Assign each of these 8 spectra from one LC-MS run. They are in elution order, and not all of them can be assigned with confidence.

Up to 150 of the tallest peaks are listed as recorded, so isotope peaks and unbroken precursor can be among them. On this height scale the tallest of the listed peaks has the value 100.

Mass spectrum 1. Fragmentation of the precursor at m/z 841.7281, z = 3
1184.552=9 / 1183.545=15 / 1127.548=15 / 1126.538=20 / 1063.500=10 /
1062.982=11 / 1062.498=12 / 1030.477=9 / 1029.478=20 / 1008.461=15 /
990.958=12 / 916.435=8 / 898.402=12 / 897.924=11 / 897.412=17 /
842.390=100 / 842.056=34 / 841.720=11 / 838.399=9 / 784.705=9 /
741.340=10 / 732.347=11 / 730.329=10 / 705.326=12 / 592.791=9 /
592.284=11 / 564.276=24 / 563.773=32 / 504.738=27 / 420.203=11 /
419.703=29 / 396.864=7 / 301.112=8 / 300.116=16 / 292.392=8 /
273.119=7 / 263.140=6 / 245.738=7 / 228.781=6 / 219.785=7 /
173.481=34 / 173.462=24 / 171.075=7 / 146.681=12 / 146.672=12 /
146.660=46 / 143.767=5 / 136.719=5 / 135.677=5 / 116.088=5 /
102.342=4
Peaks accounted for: nothing assigned
First choice: no reliable match

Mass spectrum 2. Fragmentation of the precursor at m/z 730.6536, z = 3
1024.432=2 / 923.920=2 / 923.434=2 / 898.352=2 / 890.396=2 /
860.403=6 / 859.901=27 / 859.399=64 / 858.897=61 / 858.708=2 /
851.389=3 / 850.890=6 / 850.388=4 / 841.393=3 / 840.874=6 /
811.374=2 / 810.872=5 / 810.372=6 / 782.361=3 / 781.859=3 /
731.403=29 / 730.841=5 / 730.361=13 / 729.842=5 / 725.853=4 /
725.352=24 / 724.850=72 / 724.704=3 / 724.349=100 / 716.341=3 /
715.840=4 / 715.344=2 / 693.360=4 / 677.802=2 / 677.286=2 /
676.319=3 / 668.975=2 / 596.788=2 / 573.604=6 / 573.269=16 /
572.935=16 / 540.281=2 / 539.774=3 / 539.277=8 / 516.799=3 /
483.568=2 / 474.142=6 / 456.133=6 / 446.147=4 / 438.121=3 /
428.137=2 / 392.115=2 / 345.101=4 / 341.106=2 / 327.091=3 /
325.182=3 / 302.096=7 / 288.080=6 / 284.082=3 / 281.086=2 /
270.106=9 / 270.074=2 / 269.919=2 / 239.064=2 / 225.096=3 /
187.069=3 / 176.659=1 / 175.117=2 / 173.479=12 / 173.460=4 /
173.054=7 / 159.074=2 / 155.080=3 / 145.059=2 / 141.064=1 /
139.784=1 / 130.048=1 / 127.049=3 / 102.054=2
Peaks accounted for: {"175.117": "y1+ +R", "693.360": "y7+", "539.277": "y10++ +NNR", "596.788": "y11++ +D", "724.349": "y14++ +PGT", "781.859": "y15++ +D", "810.372": "y16++ +G", "858.897": "y17++ +P", "173.054": "b2+ +GD", "288.080": "b3+ +D", "345.101": "b4+ +G", "474.142": "b5+ +E", "715.344": "y14-H2O++", "715.840": "y14-NH3++", "850.388": "y17-NH3++", "327.091": "b4-H2O+", "456.133": "b5-H2O+", "145.059": "a2+", "446.147": "a5+", "141.064": "GT-H2O internal", "155.080": "PG internal", "159.074": "GT internal", "187.069": "GE internal", "270.106": "PGD internal", "302.096": "DGE internal", "102.054": "imm. E", "539.774": "y10++ 13C", "540.281": "y10++ 13C2", "716.341": "y14-NH3++ 13C", "724.850": "y14++ 13C", "725.352": "y14++ 13C2", "725.853": "y14++ 13C3", "782.361": "y15++ 13C", "810.872": "y16++ 13C", "811.374": "y16++ 13C2", "850.890": "y17-NH3++ 13C", "851.389": "y17-NH3++ 13C2", "859.399": "y17++ 13C", "859.901": "y17++ 13C2", "860.403": "y17++ 13C3"}
First choice: GDDGEPGDPGTDNNRP(ox)GPPGPR - outside chance or GDDGEPGDPGTDNNRPGPP(ox)GPR - outside chance

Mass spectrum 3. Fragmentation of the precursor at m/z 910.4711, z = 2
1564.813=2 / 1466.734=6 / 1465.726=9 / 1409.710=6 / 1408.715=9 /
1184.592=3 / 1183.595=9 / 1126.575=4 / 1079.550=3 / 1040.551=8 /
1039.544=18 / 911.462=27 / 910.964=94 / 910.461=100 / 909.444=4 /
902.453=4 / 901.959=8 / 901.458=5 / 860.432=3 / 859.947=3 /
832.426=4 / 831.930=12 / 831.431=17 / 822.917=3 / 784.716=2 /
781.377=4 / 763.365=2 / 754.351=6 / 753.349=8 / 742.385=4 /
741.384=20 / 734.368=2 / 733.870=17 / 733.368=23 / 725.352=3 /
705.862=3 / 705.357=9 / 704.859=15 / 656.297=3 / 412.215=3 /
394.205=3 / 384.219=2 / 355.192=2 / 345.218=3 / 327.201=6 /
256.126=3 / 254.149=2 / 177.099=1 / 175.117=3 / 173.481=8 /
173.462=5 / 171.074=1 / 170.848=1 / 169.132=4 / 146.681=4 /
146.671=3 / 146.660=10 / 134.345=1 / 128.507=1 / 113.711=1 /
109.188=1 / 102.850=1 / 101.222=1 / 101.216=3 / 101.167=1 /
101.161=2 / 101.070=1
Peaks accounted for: {"175.117": "y1+ +R", "345.218": "y3+ +GL", "741.384": "y7+", "1039.544": "y10+ +P(ox)GK", "1126.575": "y11+ +S", "1183.595": "y12+ +G", "1408.715": "y14+ +PQ", "704.859": "y14++", "1465.726": "y15+ +G", "733.368": "y15++", "1564.813": "y16+ +V", "831.431": "y17++ +P", "859.947": "y18++ +G", "256.126": "b3+ +TGP", "355.192": "b4+ +V", "412.215": "b5+ +G", "781.377": "b9+", "1079.550": "b12+ +P(ox)GK", "822.917": "y17-NH3++", "394.205": "b5-H2O+", "763.365": "b9-H2O+", "327.201": "a4+", "384.219": "a5+", "901.458": "precursor-H2O++", "901.959": "precursor-NH3++", "910.461": "precursor++", "171.074": "P(ox)G internal", "254.149": "GPV internal", "101.070": "imm. Q", "705.357": "y14++ 13C", "705.862": "y14++ 13C2", "733.870": "y15++ 13C", "734.368": "y15++ 13C2", "742.385": "y7+ 13C", "831.930": "y17++ 13C", "832.426": "y17++ 13C2", "902.453": "precursor-NH3++ 13C", "910.964": "precursor++ 13C", "911.462": "precursor++ 13C2", "1040.551": "y10+ 13C", "1184.592": "y12+ 13C", "1409.710": "y14+ 13C", "1466.734": "y15+ 13C"}
First choice: TGPVGPQGSP(ox)GKP(ox)GPEGLR - favoured

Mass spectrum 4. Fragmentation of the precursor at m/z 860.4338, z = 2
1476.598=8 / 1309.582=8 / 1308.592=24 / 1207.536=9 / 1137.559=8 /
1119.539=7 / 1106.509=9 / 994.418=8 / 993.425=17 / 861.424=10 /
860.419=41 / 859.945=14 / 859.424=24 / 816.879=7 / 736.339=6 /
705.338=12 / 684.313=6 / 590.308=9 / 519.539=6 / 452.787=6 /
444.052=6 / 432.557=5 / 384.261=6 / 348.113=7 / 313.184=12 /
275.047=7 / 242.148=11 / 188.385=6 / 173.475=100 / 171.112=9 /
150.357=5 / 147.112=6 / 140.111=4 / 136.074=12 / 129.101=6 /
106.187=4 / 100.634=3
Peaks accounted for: {"147.112": "y1+ +K", "590.308": "y5+", "705.338": "y6+ +N(deam)", "993.425": "y8+ +C(cam)Q", "1106.509": "y9+ +I", "1308.592": "y11+ +TT", "171.112": "b2+ +LG", "242.148": "b3+ +A", "313.184": "b4+ +A", "129.101": "y1-H2O+"}
First choice: LGAAVTTIC(cam)QN(deam)SENIK - probable
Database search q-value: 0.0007

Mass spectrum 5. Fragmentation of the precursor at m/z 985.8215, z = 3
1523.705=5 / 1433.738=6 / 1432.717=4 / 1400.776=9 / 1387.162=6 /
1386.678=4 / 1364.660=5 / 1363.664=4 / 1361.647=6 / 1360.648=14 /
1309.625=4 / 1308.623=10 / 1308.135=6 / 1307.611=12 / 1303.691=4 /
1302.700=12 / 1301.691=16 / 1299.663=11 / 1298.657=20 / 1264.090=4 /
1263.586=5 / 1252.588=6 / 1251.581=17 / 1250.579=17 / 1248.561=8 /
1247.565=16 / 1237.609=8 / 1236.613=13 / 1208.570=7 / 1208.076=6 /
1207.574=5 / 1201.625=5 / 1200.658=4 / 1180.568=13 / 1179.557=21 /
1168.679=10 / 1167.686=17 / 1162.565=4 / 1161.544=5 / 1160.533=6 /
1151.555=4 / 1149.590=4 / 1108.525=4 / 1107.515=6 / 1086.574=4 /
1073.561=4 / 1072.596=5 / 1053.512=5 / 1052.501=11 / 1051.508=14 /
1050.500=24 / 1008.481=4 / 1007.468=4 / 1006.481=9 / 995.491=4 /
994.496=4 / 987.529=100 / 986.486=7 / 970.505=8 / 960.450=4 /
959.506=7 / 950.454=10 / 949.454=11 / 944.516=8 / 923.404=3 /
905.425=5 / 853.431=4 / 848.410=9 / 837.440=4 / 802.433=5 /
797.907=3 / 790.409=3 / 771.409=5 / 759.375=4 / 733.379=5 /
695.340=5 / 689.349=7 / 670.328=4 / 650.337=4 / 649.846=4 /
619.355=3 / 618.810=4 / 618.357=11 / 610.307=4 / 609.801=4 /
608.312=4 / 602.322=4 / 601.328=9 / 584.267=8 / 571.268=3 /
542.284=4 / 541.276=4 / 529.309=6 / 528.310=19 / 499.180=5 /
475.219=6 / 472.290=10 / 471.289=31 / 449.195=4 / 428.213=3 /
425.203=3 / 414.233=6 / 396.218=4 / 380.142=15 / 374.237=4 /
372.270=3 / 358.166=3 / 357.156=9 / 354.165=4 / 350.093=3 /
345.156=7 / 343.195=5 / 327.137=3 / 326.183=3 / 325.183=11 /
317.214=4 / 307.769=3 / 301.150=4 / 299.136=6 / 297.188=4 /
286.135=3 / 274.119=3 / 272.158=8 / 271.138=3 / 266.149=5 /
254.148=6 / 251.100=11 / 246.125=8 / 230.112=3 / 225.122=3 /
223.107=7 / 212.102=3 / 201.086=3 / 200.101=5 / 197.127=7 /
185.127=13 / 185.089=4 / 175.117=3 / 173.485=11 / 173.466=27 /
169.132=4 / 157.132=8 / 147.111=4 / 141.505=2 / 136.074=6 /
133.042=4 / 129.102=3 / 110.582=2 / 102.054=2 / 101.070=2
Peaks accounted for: {"147.111": "y1+ +K", "317.214": "y3+ +GL", "374.237": "y4+ +G", "471.289": "y5+ +P", "618.357": "y6+ +F", "733.379": "y7+ +D", "848.410": "y8+ +D", "949.454": "y9+ +T", "1050.500": "y10+ +T", "1179.557": "y11+ +E", "1250.579": "y12+ +A", "1363.664": "y13+ +L", "1523.705": "y14+ +C(cam)", "1207.574": "y22++", "185.127": "b2+ +LA", "272.158": "b3+ +S", "343.195": "b4+ +A", "414.233": "b5+ +A", "542.284": "b6+ +Q", "1149.590": "b11+", "1236.613": "b12+ +S", "618.810": "b12++", "853.431": "b16++", "129.102": "y1-H2O+", "601.328": "y6-NH3+", "254.148": "b3-H2O+", "325.183": "b4-H2O+", "396.218": "b5-H2O+", "995.491": "b19-NH3++", "1160.533": "b22-H2O++", "157.132": "a2+", "212.102": "PGG internal", "230.112": "ASA internal", "271.138": "AAQ internal", "301.150": "ASAA internal", "345.156": "C(cam)LA internal", "357.156": "PVC(cam) internal", "358.166": "SAAQ internal", "541.276": "PVC(cam)LA internal", "101.070": "imm. Q", "102.054": "imm. E", "133.042": "imm. C(cam)", "472.290": "y5+ 13C", "619.355": "y6+ 13C", "950.454": "y9+ 13C", "1051.508": "y10+ 13C", "1180.568": "y11+ 13C", "1208.076": "y22++ 13C", "1208.570": "y22++ 13C2", "1237.609": "b12+ 13C", "1251.581": "y12+ 13C", "1252.588": "y12+ 13C2", "1364.660": "y13+ 13C"}
First choice: LASAAQLNSH(cam)VSPVC(cam)LAETTDDFPGGLK - favoured

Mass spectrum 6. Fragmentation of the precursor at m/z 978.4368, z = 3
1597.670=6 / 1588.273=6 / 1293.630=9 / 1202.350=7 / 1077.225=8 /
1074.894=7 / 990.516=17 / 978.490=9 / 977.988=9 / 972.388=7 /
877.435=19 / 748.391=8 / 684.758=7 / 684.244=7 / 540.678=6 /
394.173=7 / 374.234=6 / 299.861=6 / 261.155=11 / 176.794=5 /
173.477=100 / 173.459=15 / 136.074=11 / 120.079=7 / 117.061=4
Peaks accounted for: {"261.155": "y2+ +NK", "374.234": "y3+ +L", "748.391": "y6+ +TC(cam)L", "877.435": "y7+ +E", "990.516": "y8+ +I", "394.173": "b3-H2O+", "120.079": "imm. F", "136.074": "imm. Y"}
First choice: YTFTC(cam)QHGENEC(cam)LGNMIETC(cam)LLNK at M+1 - uncertain

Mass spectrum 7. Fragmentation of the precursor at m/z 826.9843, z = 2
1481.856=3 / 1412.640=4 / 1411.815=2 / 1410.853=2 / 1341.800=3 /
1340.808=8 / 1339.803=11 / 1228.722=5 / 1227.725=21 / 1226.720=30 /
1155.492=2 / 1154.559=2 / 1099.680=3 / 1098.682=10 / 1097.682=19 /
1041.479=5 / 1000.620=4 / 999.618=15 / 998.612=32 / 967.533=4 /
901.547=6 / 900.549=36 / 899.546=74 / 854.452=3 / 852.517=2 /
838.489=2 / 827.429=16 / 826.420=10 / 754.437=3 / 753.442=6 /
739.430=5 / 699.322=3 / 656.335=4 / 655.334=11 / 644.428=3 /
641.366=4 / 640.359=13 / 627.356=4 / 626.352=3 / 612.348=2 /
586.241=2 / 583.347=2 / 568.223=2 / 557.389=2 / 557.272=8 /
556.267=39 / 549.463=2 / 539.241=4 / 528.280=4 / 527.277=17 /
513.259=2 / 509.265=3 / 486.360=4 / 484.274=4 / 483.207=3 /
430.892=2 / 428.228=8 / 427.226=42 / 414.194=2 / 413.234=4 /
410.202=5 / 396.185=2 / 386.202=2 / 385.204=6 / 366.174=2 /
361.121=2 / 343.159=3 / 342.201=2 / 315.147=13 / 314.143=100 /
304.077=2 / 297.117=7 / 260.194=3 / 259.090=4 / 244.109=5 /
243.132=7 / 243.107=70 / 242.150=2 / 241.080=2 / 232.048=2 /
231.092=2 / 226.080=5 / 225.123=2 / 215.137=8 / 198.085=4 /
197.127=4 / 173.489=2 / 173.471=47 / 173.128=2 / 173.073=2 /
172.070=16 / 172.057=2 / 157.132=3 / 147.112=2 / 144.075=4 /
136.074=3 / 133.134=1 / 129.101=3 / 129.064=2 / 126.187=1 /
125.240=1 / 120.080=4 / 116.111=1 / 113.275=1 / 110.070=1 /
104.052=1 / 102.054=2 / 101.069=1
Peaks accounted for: {"147.112": "y1+ +K", "260.194": "y2+ +I", "486.360": "y4+ +LI", "644.428": "y6+ +SA", "899.546": "y9+ +PSA", "998.612": "y10+ +V", "1097.682": "y11+ +V", "1226.720": "y12+ +E", "1339.803": "y13+ +I", "1410.853": "y14+ +A", "172.070": "b1+ +(carb)-Q", "243.107": "b2+ +A", "314.143": "b3+ +A", "427.226": "b4+ +I", "556.267": "b5+ +E", "655.334": "b6+ +V", "129.101": "y1-H2O+", "226.080": "b2-NH3+", "297.117": "b3-NH3+", "410.202": "b4-NH3+", "539.241": "b5-NH3+", "144.075": "a1+", "197.127": "VP internal", "215.137": "IE-CO internal", "225.123": "IE-H2O internal", "243.132": "IE internal", "342.201": "IEV internal", "343.159": "PSAS internal", "385.204": "AAIE internal", "413.234": "AIEV internal", "414.194": "PSASA internal", "527.277": "PSASAL internal", "101.069": "imm. Q", "102.054": "imm. E", "173.073": "b1+ 13C", "244.109": "b2+ 13C", "315.147": "b3+ 13C", "428.228": "b4+ 13C", "528.280": "PSASAL internal 13C", "557.272": "b5+ 13C", "656.335": "b6+ 13C", "900.549": "y9+ 13C", "901.547": "y9+ 13C2", "999.618": "y10+ 13C", "1000.620": "y10+ 13C2", "1098.682": "y11+ 13C", "1099.680": "y11+ 13C2", "1227.725": "y12+ 13C", "1228.722": "y12+ 13C2", "1340.808": "y13+ 13C"}
First choice: (carb)-QAAIEVVPSASALIIK - probable
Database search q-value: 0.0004

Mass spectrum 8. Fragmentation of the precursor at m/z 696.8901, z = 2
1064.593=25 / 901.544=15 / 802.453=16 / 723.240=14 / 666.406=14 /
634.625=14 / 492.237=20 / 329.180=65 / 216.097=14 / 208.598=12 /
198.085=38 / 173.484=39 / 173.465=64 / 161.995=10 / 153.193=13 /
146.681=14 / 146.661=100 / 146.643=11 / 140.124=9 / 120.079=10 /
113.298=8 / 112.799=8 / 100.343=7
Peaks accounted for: {"802.453": "y8+", "901.544": "y9+ +V", "1064.593": "y10+ +Y", "216.097": "b2+ +(carb)-TA", "329.180": "b3+ +L", "492.237": "b4+ +Y", "198.085": "b2-H2O+"}
First choice: (carb)-TALYVAAVETLAK - uncertain

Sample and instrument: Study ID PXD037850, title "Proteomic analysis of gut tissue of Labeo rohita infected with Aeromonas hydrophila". Source organism: Labeo rohita. Sample details: material: intestine tissue; treatment: vehicle (PBS injection); time: 48 hours post infection. Protein digestion was performed with trypsin. Run on Orbitrap Fusion, fragmented with HCD.